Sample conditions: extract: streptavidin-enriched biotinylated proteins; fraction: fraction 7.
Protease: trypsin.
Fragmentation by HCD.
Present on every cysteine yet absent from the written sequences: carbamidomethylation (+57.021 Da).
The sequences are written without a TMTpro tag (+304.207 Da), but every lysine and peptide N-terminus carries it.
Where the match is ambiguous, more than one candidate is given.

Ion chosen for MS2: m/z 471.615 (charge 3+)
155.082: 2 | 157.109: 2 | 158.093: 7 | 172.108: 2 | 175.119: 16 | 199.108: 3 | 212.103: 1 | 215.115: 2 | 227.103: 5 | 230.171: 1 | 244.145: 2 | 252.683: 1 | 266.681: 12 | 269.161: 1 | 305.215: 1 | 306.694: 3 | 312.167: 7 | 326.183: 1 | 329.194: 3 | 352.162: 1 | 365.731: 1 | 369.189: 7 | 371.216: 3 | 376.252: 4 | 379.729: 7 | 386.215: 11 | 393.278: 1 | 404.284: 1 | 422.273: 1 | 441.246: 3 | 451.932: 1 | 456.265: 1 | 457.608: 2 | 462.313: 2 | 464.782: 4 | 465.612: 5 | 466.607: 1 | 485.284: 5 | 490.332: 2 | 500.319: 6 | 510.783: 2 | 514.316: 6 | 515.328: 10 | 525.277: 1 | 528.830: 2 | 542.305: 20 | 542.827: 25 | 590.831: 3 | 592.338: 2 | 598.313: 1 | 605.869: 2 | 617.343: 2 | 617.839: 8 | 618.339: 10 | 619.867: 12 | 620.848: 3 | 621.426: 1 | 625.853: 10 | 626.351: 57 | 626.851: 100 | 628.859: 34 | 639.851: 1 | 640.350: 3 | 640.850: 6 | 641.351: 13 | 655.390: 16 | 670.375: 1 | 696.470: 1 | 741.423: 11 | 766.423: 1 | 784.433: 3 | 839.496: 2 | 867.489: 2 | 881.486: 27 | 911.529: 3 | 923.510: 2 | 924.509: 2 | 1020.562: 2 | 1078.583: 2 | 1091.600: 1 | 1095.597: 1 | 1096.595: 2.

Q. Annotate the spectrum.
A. y1 +R = 175.119, y3 +PG = 329.194, y4 +G = 386.215, y5 +V = 485.284, y6 +G = 542.305, y7 +L = 655.390, y8 +E = 784.433, y9 +P = 881.486, y9++ = 441.246, b1 +A = 376.252, b2++ +R = 266.681, b4++ +PE = 379.729, b6++ +LG = 464.782, b7++ +V = 514.316, b8++ +G = 542.827, b10++ +PG = 619.867, y1-H2O = 157.109, y1-NH3 = 158.093, y2-NH3 = 215.115, y3-NH3 = 312.167, y4-NH3 = 369.189, y6-NH3 = 525.277, y8-H2O = 766.423, y10-NH3 = 1020.562, y10-NH3++ = 510.783, b2-NH3 = 515.328, b3-NH3++ = 306.694, b4-NH3 = 741.423, b4-NH3++ = 371.216, b6-NH3 = 911.529, b6-NH3++ = 456.265, precursor-H2O+++ = 465.612, int(GP) = 155.082, int(PE-CO) = 199.108, int(GPG) = 212.103, int(PE) = 227.103, cleaved tag = 305.215

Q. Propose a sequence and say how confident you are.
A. ARPELGVGPGR (prob. 0.99)

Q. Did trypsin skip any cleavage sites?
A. Count: 0.

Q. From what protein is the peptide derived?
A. Dual E2 ubiquitin-conjugating enzyme/E3 ubiquitin-protein ligase BIRC6 (Birc6, O88738), residues 269 to 279.

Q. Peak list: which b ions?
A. b1, b2, b4, b6, b7, b8 and b10.